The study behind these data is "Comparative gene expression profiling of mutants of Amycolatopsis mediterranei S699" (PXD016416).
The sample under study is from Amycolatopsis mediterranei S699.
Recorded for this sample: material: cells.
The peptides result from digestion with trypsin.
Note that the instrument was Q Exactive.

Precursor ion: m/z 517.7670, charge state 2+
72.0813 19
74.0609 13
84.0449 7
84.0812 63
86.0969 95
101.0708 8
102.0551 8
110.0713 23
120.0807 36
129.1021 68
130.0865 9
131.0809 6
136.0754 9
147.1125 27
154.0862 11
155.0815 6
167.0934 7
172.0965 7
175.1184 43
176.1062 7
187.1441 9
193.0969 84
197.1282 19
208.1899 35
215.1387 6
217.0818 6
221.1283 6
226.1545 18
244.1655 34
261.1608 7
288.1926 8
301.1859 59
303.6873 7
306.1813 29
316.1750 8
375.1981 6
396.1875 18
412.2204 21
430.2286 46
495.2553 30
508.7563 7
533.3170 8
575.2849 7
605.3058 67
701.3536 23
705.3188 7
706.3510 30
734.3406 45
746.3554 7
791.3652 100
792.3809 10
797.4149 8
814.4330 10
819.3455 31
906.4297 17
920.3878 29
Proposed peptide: [+57.0215]-YIRDEGPK, 90%
Chemical formula: C45H71N13O15
Calculated mass: 1033.5193 Da
Precursor error: +0.2 ppm
Intensity explained: 67%
Backbone bonds with an ion: 6 of 7
Protein match: Nucleotide-binding protein RAM_02965 (RAM_02965, A0A9R0NR51)
Position in protein: 113-120
Observed mass: 1033.519 Da
Ion assignments: imm E-H2O at 84.0449; imm K-NH3 at 84.0812; imm L/I at 86.0969; imm E at 102.0551; y(1)-H2O at 129.1021; y(1)-NH3 at 130.0865; imm Y at 136.0754; y(1) at 147.1125; GP internal at 155.0815; a(1) at 193.0969; y(2)-H2O at 226.1545; y(2) at 244.1655; y(3) at 301.1859; a(2) at 306.1813; b(6)^2 at 396.1875; y(4)-H2O at 412.2204; y(4) at 430.2286; p-H2O^2 at 508.7563; b(4) at 605.3058; y(6) at 701.3536; a(5) at 706.3510; b(5) at 734.3406; b(6) at 791.3652; y(7)-NH3 at 797.4149; y(7) at 814.4330